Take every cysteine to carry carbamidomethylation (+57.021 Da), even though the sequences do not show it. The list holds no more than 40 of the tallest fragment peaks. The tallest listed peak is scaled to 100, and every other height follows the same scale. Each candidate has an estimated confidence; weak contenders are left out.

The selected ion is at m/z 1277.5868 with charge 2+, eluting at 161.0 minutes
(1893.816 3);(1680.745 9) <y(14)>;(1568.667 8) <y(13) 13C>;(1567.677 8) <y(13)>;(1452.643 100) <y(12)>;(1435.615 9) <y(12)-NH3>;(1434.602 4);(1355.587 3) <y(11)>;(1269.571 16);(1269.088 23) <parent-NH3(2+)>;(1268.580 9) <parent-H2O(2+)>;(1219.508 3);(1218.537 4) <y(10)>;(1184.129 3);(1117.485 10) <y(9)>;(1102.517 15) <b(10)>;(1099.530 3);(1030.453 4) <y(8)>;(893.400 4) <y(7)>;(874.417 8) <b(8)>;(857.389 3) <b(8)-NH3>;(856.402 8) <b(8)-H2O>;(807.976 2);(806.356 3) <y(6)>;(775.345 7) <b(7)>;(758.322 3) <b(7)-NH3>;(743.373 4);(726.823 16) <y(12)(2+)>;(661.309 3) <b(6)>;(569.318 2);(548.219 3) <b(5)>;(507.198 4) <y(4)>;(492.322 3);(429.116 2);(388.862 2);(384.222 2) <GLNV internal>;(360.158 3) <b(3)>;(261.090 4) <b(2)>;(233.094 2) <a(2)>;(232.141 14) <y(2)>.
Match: EMVMGLNVLDPHTSHSWLCDGR
Chance of being right: 0.99
Elemental formula: C108H168N32O34S3 | Mass error: +1.1 ppm | Source protein: Lysine-specific demethylase 3B (KDM3B, Q7LBC6) | Protein positions: 1368-1389 | Precursor neutral mass: 2553.159 Da

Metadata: Species of origin: Homo sapiens. Recorded for this sample: strain: LoVo. Proteins were cut into peptides with trypsin. Fragmentation: HCD.